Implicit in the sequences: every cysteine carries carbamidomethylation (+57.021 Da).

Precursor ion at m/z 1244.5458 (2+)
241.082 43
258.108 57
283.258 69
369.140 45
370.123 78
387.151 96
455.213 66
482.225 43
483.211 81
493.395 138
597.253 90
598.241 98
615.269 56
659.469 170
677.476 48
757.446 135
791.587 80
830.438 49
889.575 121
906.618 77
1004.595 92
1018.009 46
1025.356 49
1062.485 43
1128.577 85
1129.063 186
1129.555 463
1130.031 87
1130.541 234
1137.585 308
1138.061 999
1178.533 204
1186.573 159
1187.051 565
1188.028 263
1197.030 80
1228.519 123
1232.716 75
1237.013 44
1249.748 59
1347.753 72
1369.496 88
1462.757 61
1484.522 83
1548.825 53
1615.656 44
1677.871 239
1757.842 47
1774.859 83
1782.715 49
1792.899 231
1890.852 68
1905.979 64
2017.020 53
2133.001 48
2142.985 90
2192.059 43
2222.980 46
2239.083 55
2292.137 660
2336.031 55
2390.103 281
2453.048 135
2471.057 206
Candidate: QEEIDES[Phospho]DDDLDDK[Label:2H(4)]PS[Phospho]PIK[Label:2H(4)]K[Label:2H(4)] - secure, 99%
PTMs: phosphorylation on S7, a SILAC label on K14, phosphorylation on S16, a SILAC label on K19 and a SILAC label on K20; Calculated mass: 2487.0732 Da; Cleavages seen: 10 of 19; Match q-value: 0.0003; From protein: Arf-GAP with SH3 domain, ANK repeat and PH domain-containing protein 1 (ASAP1, Q9ULH1); Neutral mass: 2487.077 Da; Order not shown by the fragments: Q1-E2, I4-D5, E6-D8, L11-D12, P15-S16, P17-I18
Fragment ions: b2-17 (241.082), b2 (258.108), y2 (283.258), b3-18 (369.140), b3-17 (370.123), b3 (387.151), b4-18 (482.225), b4-17 (483.211), y4 (493.395), b5-18 (597.253), b5-17 (598.241), b5 (615.269), y6-98 (659.469), y6 (757.446), y7-98 (791.587), y7 (889.575), y8-98 (906.618), y8 (1004.595), y10 (1232.716), y11-98 (1249.748), y12 (1462.757), y18-98 (2133.001)

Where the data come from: Species: Homo sapiens. The peptides result from digestion with trypsin. Note that the instrument was Q Exactive HF-X. These are deconvoluted peaks, so an ion of higher charge, the precursor included, can appear at its 1+ m/z.